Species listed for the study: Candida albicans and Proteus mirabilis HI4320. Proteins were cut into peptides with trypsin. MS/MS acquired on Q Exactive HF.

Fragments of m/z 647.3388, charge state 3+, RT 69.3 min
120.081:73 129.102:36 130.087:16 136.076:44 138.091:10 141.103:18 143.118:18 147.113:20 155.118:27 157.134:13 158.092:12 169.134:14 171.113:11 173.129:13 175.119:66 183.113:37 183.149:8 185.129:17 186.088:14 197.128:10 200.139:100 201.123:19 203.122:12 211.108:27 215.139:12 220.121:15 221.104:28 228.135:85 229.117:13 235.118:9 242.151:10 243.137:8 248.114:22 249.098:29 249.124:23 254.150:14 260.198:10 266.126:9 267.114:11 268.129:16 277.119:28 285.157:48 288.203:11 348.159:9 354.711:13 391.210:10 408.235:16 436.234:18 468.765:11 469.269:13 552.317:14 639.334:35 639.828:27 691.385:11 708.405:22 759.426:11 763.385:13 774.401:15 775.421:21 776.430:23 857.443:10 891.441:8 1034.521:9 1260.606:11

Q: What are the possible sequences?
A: NLGIQHPEDIDRYTLR
Probability: 99%

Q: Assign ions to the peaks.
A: 136.076 imm. Y | 143.118 LG-CO internal | 158.092 y1-NH3 | 171.113 LG internal | 175.119 y1 | 197.128 TL-H2O internal | 200.139 a2 | 201.123 DI-CO internal | 211.108 b2-NH3 | 215.139 TL internal | 228.135 b2 | 229.117 DI internal | 235.118 HP internal | 242.151 IQ internal | 266.126 QH internal | 268.129 b3-NH3 | 285.157 b3 | 288.203 y2 | 354.711 y5²⁺ | 436.234 GIQH internal | 468.765 y7²⁺ | 469.269 y7²⁺+i | 552.317 y4 | 639.334 y10²⁺ | 691.385 y5-NH3 | 708.405 y5 | 763.385 y12-NH3²⁺ | 1034.521 y8-NH3 | 1260.606 y10-NH3

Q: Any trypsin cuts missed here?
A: The sequence shows 1: after R12.

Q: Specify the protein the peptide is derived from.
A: UPF0325 protein PMI2289 (PMI2289, B4F2D7, Proteus mirabilis), residues 7 to 22.

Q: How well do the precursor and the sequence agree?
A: Calculated m/z: 647.3377; error: +1.7 ppm.